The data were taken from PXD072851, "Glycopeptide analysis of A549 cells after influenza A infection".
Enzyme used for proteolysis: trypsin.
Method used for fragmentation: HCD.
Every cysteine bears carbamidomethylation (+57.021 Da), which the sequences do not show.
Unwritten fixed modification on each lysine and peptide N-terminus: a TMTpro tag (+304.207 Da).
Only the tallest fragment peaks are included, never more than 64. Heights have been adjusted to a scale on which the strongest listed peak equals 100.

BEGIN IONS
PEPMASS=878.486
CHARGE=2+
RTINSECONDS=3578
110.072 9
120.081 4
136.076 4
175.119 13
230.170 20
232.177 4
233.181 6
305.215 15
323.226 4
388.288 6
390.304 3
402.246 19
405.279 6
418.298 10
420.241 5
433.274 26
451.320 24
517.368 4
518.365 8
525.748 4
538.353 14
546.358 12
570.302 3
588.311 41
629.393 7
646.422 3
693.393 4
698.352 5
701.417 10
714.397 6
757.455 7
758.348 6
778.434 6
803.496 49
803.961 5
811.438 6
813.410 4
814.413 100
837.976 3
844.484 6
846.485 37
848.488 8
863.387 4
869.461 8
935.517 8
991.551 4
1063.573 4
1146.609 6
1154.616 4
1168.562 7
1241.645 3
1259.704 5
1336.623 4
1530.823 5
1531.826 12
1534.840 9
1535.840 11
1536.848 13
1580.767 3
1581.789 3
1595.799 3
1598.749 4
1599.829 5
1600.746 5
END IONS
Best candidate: QLM[+15.9949]QSFYSK 0.99
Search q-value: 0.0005; Order not shown by the fragments: none
Ions assigned: imm(F) at 120.081, imm(Y) at 136.076, intact tag at 305.215, a1 at 405.279, b1 at 433.274, y1 at 451.320, a2 at 518.365, y2 at 538.353, b2 at 546.358, b3-CH4SO at 629.393, b3 at 693.393, y3 at 701.417, b4-CH4SO at 757.455, b5-CH4SO at 844.484, parent-CH4SO 2+ at 846.485, y4 at 848.488, y5 at 935.517, b6-CH4SO at 991.551, y6 at 1063.573, y7-CH4SO at 1146.609, b7-CH4SO at 1154.616, b8-CH4SO at 1241.645, y8-CH4SO at 1259.704